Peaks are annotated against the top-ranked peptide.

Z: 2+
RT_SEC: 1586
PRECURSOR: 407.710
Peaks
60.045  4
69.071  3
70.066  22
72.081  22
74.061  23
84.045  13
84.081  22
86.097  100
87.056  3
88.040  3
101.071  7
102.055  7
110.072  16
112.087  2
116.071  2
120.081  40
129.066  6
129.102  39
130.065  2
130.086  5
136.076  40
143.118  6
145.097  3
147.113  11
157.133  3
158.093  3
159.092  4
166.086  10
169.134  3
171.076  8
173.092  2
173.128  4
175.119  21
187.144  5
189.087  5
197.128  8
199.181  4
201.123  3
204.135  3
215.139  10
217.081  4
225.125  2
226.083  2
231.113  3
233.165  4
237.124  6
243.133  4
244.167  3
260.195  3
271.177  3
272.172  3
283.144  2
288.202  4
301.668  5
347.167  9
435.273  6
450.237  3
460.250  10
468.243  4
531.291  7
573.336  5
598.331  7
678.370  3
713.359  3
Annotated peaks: [(175.119, "y1+"), (347.167, "y3+"), (460.250, "y4+"), (468.243, "b4+"), (158.093, "y1-NH3+"), (450.237, "b4-H2O+"), (101.071, "a1+"), (70.066, "Imm-P"), (84.045, "Imm-E-H2O"), (86.097, "Imm-L/I"), (88.040, "Imm-D"), (102.055, "Imm-E"), (112.087, "Imm-R-NH3")]
Proposed peptide: QPELGDR
Estimated probability: 45%
Lower-ranked matches: something unlisted (55%)
Observed mass: 813.405 Da

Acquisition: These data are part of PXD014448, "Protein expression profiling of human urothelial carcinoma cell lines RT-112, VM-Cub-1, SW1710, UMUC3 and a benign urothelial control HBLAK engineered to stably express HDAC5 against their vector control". Organism: Homo sapiens. The peptides come from proteins digested with trypsin. The measurements used Q Exactive as the mass spectrometer and HCD for fragmentation.